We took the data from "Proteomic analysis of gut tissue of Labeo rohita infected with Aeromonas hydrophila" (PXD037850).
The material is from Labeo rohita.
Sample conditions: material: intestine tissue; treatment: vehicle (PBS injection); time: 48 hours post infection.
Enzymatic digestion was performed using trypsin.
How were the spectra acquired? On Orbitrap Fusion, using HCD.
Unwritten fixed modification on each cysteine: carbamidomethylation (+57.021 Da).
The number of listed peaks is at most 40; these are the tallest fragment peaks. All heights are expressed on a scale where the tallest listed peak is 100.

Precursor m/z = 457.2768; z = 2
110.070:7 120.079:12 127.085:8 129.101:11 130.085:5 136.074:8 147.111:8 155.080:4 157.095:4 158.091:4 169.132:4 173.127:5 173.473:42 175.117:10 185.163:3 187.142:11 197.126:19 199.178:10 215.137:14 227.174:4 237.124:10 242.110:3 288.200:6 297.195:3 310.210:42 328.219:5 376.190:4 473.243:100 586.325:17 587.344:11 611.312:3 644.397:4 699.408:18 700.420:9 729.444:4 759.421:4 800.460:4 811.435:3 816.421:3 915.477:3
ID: LTLIPGSGR
Confidence: confident
Modified residues: none | Molecular formula: C40H72N12O12 | Monoisotopic mass: 912.5393 Da | Bond coverage: 6 of 8 | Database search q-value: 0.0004
Interpreted peaks:
* 175.12 = y1
* 376.19 = y4
* 473.24 = y5
* 237.12 = y5^2
* 586.33 = y6
* 699.41 = y7
* 800.46 = y8
* 215.14 = b2
* 328.22 = b3
* 158.09 = y1-NH3
* 197.13 = b2-H2O
* 310.21 = b3-H2O
* 187.14 = a2
* 127.09 = PG-CO internal
* 155.08 = PG internal
* 199.18 = LI-CO internal
* 227.17 = LI internal
* 242.11 = PGS internal